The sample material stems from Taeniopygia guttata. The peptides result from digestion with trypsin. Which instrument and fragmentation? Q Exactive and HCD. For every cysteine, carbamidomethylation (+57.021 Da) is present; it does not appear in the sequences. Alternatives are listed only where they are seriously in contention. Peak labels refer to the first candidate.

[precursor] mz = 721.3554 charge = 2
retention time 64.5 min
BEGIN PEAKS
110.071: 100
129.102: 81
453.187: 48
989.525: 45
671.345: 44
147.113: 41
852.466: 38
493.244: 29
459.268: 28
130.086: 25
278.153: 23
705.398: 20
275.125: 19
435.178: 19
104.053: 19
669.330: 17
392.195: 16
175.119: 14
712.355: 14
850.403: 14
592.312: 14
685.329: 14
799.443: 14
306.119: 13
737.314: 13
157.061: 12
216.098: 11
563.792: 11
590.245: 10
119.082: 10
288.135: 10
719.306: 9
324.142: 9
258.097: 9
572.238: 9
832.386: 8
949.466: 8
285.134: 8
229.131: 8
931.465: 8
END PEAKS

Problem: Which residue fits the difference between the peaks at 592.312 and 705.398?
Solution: The interval measures 113.086 and matches leucine or isoleucine (L/I), residue mass 113.084.

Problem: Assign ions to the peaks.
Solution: immonium M at 104.05, immonium H at 110.07, y1-H2O at 129.10, y1-NH3 at 130.09, y1 at 147.11, internal-TN at 216.10, internal-HH at 275.13, y2 at 278.15, internal-HF at 285.13, a2 at 288.14, y3 at 392.20, b3-H2O at 435.18, b3 at 453.19, y4 at 493.24, y9(2+) at 563.79, b4-H2O at 572.24, b4 at 590.25, y5 at 592.31, y6 at 705.40, p-H2O(2+) at 712.36, b5-H2O at 719.31, b5 at 737.31, b6-H2O at 832.39, b6 at 850.40, y7 at 852.47, b7-H2O at 931.47, b7 at 949.47, y8 at 989.53

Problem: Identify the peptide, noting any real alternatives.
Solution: EWHHFLVTNMK, 0.99

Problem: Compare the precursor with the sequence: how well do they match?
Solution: Compared with the calculated m/z (721.3559), the error amounts to -0.7 ppm.